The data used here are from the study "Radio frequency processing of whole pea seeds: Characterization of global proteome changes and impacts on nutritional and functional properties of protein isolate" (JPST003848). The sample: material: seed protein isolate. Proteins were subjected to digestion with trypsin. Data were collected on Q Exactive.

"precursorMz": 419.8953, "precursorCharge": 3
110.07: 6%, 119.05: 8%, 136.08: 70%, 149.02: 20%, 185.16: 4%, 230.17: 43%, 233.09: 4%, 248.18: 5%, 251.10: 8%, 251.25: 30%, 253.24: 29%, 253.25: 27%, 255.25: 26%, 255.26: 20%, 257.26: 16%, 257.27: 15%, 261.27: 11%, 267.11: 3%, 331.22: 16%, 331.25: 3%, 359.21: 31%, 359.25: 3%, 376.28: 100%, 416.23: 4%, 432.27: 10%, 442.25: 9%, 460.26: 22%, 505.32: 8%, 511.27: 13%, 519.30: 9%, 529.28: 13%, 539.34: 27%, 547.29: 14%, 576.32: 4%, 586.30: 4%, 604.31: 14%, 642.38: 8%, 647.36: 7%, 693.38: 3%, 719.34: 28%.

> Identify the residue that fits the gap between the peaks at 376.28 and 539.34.
Peak-to-peak difference 163.06; matches tyrosine (Y), residue mass 163.06.

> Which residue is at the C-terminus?
Lysine (K)

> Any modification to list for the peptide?
Yes, it bears a TMT 6/10/11-plex tag on the N-terminus and a TMT 6/10/11-plex tag on K7.

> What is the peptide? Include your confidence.
(+229.16)-ETSGDYK(+229.16)
Probability: 0.99

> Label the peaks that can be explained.
376.28 [y1], 539.34 [y2], 359.21 [b1], 460.26 [b2], 547.29 [b3], 604.31 [b4], 719.34 [b5], 359.25 [y1-NH3], 693.38 [y4-H2O], 442.25 [b2-H2O], 529.28 [b3-H2O], 586.30 [b4-H2O], 331.22 [a1], 432.27 [a2], 519.30 [a3], 576.32 [a4], 136.08 [Imm-Y], 230.17 [whole tag]

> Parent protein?
Annexin (KIW84_056064, A0A9D4WX61, Pisum sativum), residues 298 to 304; number of other genes with the same peptide: 2.

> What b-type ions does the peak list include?
b1, b2, b3, b4 and b5.

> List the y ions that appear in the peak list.
y1 and y2.

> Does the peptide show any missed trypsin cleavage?
None.